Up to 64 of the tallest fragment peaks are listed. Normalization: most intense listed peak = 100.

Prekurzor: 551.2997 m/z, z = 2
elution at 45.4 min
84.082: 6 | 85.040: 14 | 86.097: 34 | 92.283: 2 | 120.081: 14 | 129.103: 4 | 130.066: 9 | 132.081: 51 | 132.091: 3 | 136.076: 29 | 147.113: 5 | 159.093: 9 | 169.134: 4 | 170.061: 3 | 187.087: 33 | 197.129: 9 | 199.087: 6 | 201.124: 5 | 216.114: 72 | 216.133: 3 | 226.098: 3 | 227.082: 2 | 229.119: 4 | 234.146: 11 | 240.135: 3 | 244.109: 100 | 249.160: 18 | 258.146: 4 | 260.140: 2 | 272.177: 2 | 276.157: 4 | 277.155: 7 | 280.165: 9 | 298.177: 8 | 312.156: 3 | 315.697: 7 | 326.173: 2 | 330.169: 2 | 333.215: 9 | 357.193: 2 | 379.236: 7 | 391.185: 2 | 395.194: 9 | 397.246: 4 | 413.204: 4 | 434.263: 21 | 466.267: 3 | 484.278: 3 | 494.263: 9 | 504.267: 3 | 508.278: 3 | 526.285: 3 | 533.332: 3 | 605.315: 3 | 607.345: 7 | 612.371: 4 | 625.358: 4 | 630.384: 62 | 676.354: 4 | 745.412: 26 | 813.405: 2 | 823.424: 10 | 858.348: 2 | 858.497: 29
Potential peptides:
* GWLDPVTVSK (prob. 99%)
Modified residues: none | Molecular formula: C51H80N12O15 | Share of listed intensity explained: 62% | Cleavages seen: 8 of 9 | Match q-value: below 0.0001 | Species: Gibberella zeae | Stretches of unproven order: G1-W2
Ions assigned: 244.109 b2+, 216.114 a2+, 630.384 y6+, 86.097 imm. L/I, 858.497 y8+, 745.412 y7+, 434.263 y4+, 234.146 y2+, 280.165 internal PVT-H2O, 159.093 imm. W, 197.129 internal PV, 333.215 y3+, 298.177 internal PVT, 315.697 y6++, 84.082 imm. K-NH3, 147.113 y1+, 201.124 internal VT, 229.119 internal LD, 169.134 internal PV-CO, 129.103 y1-H2O+, 612.371 y6-H2O+, 397.246 internal PVTV, 413.204 internal DPVT, 226.098 b2-H2O+, 216.133 y2-H2O+, 312.156 internal DPV, 533.332 y5+, 484.278 internal PVTVS, 357.193 b3+, 326.173 internal LDP
Another precursor seems to contribute: YLFATLDEK, 2+, precursor 550.29. Ions: 276.157 y2+, 277.155 b2+, 391.185 y3+, 504.267 y4+, 605.315 y5+, 676.354 y6+, 823.424 y7+

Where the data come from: organism=Fusarium graminearum. The sample: extract: stress granule-enriched fraction. The digesting enzyme was trypsin. Source instrument: Q Exactive.